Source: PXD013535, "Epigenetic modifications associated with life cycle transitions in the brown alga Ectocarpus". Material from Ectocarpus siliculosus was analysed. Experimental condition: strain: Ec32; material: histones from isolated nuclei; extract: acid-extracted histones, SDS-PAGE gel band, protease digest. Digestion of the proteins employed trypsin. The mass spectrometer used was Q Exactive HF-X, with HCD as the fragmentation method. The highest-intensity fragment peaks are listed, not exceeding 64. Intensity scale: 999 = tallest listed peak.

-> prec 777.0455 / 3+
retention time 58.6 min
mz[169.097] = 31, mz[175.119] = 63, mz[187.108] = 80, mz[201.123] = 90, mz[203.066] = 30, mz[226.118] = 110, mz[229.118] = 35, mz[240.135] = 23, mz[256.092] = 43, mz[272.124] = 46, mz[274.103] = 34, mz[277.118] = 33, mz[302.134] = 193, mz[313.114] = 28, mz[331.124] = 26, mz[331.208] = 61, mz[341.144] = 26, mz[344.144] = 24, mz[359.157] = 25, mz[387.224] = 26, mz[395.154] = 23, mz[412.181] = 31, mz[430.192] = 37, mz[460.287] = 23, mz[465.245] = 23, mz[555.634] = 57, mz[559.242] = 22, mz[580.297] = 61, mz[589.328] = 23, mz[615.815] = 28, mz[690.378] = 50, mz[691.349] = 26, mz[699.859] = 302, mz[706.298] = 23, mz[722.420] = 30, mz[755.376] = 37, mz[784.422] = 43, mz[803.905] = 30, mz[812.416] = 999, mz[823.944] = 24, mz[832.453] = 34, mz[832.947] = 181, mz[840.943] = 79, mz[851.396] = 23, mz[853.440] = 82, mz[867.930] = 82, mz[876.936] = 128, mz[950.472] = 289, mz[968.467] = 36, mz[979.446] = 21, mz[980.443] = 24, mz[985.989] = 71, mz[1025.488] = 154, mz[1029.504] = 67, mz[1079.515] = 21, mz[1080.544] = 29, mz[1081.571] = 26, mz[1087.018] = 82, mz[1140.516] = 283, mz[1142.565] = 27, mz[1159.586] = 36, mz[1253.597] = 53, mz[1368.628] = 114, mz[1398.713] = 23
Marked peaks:
m/z 175.119: y(1) +R
m/z 1159.586: y(10)
m/z 580.297: y(10)^2
m/z 615.815: y(11)^2 +A
m/z 1398.713: y(13) +PA
m/z 699.859: y(13)^2
m/z 812.416: y(15)^2 +PQ
m/z 876.936: y(16)^2 +E
m/z 950.472: y(17)^2 +F
m/z 985.989: y(18)^2 +A
m/z 1029.504: y(19)^2 +S
m/z 1087.018: y(20)^2 +D
m/z 272.124: b(3) +GVD
m/z 359.157: b(4) +S
m/z 430.192: b(5) +A
m/z 706.298: b(7) +FE
m/z 1142.565: y(10)-17
m/z 691.349: y(13)-17^2
m/z 755.376: y(14)-17^2
m/z 803.905: y(15)-17^2
m/z 867.930: y(16)-18^2
m/z 341.144: b(4)-18
m/z 412.181: b(5)-18
m/z 169.097: int PA
m/z 203.066: int DS
m/z 226.118: int PQ
m/z 240.135: int PAA
m/z 256.092: int DSA-18
m/z 274.103: int DSA
m/z 277.118: int FE
m/z 465.245: int PQPAA
Sequence: GVDSAFEPQPAAPAPEEAFSRR [fairly high, 90%]
Modifications: none
Formula: C102H153N29O34
Monoisotopic mass: 2328.1135 Da
Precursor error: +0.5 ppm
Cleavages seen: 10 of 21
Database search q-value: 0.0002
Organism: Ectocarpus siliculosus
Further peaks fit a co-eluting peptide: SVDIDGDYTETLAR/2 at m/z 777.87, with b(2) 187.108, b(3) 302.134, y(4) 460.287, y(5) 589.328, y(6) 690.378, y(7) 853.440, y(8) 968.467, y(9) 1025.488, y(10) 1140.516, y(11) 1253.597, y(12) 1368.628